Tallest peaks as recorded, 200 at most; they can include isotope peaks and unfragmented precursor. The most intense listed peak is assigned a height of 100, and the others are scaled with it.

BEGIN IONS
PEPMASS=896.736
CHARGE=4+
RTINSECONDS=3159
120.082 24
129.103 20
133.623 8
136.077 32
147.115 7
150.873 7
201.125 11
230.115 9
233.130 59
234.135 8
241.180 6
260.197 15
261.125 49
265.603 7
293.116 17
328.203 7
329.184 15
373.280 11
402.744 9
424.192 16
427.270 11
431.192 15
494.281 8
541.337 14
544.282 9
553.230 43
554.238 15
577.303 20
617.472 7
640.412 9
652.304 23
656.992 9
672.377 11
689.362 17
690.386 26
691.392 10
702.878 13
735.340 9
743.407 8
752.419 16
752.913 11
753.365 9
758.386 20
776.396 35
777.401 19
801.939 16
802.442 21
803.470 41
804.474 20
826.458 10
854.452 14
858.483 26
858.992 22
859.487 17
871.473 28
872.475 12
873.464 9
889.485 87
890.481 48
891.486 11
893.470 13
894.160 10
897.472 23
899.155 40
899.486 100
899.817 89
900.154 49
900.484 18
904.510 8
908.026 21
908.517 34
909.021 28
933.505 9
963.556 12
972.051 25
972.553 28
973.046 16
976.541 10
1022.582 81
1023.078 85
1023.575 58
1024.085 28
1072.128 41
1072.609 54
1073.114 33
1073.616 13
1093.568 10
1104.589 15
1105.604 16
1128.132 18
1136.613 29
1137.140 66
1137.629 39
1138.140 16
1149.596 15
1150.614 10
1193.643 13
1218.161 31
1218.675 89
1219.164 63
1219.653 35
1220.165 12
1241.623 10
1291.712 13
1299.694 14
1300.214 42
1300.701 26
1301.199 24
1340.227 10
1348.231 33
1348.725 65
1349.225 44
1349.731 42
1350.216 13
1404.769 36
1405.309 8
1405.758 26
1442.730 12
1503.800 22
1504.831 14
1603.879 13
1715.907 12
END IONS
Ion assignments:
y1: 147.12
y2: 260.20
y3: 373.28
y7: 803.47
y8: 904.51
y10: 1104.59
y13^2: 702.88
y14: 1503.80
y14^2: 752.42
y15^2: 801.94
y16^2: 858.48
y17^2: 908.03
y18^2: 972.05
y19^2: 1022.58
y20^2: 1072.13
y21^2: 1136.61
y22^2: 1218.16
y23^2: 1299.69
y24^2: 1348.23
y24^3: 899.16
y25^2: 1404.77
b3: 328.20
b4: 427.27
b6: 689.36
b7: 776.40
b8: 889.49
b10: 1149.60
y1-H2O: 129.10
y5-H2O: 541.34
y10-NH3^2: 544.28
y14-H2O^2: 743.41
y17-NH3^2: 899.49
y18-NH3^2: 963.56
y21-NH3^2: 1128.13
b7-H2O: 758.39
b8-H2O: 871.47
SI internal: 201.13
TQ internal: 230.12
PY-CO internal: 233.13
PY internal: 261.13
YE internal: 293.12
VTQ internal: 329.18
PYY internal: 424.19
PFAD internal: 431.19
PYYE internal: 553.23
PYYEV internal: 652.30
imm. F: 120.08
imm. Y: 136.08
PY-CO internal M+1: 234.14
PYYE internal M+1: 554.24
b7 M+1: 777.40
y15^2 M+1: 802.44
y7 M+1: 804.47
y16^2 M+1: 858.99
y16^2 M+2: 859.49
b8-H2O M+1: 872.48
b8 M+1: 890.48
b8 M+2: 891.49
y18^2 M+1: 972.55
y18^2 M+2: 973.05
y19^2 M+1: 1023.08
y19^2 M+2: 1023.58
y19^2 M+3: 1024.09
y24^2 M+1: 1348.73
y24^2 M+2: 1349.23
y24^2 M+3: 1349.73
Top hit: AQKVDFSIPYYEVTQVLVVGDKEATPFADILK
Probability correct: 99%
Modifications: none
Molecular formula: C167H259N37O50
Calculated mass: 3582.8862 Da
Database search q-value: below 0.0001
Protein match: Amino acid ABC transporter substrate-binding protein (C3Y92_06655, A0A4P6HIF3)

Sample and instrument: Sample details: material: cells; genotype: wild type; treatment: electron donor: methanol; dose: 20 mM; medium: sulfate basal medium with cobalt and vitamin B12; time: mid-exponential phase. Digestion was done with trypsin. Precursors were fragmented using HCD; instrument: Orbitrap Exploris 480.